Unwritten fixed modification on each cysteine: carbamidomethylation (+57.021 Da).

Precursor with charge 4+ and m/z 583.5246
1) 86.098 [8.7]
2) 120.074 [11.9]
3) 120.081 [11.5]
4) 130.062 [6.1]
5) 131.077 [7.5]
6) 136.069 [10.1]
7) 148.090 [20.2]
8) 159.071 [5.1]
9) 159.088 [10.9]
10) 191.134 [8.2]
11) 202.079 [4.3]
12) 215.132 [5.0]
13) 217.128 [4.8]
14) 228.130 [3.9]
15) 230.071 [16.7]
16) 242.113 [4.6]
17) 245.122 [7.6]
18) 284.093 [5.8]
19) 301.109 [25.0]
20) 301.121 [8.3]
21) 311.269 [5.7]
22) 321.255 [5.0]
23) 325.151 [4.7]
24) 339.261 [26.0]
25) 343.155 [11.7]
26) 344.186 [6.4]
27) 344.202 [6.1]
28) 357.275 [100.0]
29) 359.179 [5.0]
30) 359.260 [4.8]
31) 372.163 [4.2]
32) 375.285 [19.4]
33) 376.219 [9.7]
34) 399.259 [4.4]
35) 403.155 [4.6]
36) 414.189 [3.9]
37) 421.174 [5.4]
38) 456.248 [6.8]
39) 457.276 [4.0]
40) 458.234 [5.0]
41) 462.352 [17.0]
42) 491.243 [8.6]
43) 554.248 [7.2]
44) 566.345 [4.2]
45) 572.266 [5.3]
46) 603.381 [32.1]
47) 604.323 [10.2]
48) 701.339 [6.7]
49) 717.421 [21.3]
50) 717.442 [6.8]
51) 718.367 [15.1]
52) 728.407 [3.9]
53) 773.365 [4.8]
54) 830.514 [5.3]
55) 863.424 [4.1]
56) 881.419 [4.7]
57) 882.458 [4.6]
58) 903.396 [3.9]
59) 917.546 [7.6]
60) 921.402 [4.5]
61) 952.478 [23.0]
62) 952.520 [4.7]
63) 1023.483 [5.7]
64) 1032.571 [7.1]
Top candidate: SATTLFGSGWNWAAYNLDTQK
Reliability: fairly confident
Modifications: none
Error: -11.8 ppm
Matched intensity: 21%
Backbone bonds with an ion: 6 of 20
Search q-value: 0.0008
Residues the ladder does not order: S1-A13, T19-K21
Identified fragments:
376.219 → y3
491.243 → y4
604.323 → y5
718.367 → y6
881.419 → y7
952.478 → y8
701.339 → y6-17
863.424 → y7-18
242.113 → b3-18
343.155 → b4-18
456.248 → b5-18
86.098 → immonium L/I
120.081 → immonium F
159.088 → immonium W

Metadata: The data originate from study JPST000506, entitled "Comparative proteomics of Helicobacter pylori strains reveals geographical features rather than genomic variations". Recorded for this sample: organism: Helicobacter pylori. Digest: trypsin.